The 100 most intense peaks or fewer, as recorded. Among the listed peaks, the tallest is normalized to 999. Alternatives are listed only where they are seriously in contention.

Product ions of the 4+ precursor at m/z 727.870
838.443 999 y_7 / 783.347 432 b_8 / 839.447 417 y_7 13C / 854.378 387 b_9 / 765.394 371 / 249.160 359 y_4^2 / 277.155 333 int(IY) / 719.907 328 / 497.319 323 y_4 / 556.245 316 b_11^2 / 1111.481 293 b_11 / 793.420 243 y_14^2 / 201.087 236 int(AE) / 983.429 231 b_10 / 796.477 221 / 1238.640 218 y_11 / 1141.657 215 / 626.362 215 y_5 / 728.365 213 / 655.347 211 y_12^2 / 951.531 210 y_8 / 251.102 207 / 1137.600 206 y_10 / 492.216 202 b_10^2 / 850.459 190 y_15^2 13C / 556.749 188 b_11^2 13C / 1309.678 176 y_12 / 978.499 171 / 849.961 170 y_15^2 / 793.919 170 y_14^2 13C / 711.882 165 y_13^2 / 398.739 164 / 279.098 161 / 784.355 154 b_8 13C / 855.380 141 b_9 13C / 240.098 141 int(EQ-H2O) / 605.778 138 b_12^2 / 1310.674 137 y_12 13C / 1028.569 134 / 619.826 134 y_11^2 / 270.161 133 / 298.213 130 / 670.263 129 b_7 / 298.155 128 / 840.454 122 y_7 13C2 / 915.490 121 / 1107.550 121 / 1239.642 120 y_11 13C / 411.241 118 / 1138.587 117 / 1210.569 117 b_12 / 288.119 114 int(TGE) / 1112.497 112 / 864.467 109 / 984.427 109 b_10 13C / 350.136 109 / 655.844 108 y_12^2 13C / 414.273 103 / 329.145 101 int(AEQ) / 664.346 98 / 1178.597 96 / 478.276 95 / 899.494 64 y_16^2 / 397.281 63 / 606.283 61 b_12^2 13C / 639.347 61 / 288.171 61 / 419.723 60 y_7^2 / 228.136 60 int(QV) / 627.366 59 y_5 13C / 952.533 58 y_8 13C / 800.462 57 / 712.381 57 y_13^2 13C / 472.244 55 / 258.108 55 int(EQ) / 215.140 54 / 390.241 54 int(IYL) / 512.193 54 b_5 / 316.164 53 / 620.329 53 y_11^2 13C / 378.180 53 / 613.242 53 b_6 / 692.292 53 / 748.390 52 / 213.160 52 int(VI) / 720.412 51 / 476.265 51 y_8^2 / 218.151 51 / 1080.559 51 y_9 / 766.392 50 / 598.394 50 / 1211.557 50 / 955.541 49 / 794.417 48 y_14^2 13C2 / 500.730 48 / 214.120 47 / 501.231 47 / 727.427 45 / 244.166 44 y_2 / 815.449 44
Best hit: MGDHATGIAEQVIYLATGELPDEPRPK
Match confidence: 99%
Molecular formula: C127H202N34O42S
Calculated mass: 2907.4437 Da
Matched intensity: 66%
Bond coverage: 19 of 26
Order not fixed by the main ion series: M1-A5, P21-D22, P24-R25, P26-K27

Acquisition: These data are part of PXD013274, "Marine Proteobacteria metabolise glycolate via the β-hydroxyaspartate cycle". The sample is from Paracoccus denitrificans PD1222. Conditions of this sample: strain: PD1222; material: cells; time: mid-exponential phase; extract: SDS lysate, tryptic peptides (SP3). The protein sample was treated with trypsin for digestion. Measurements were performed with Q Exactive as the instrument.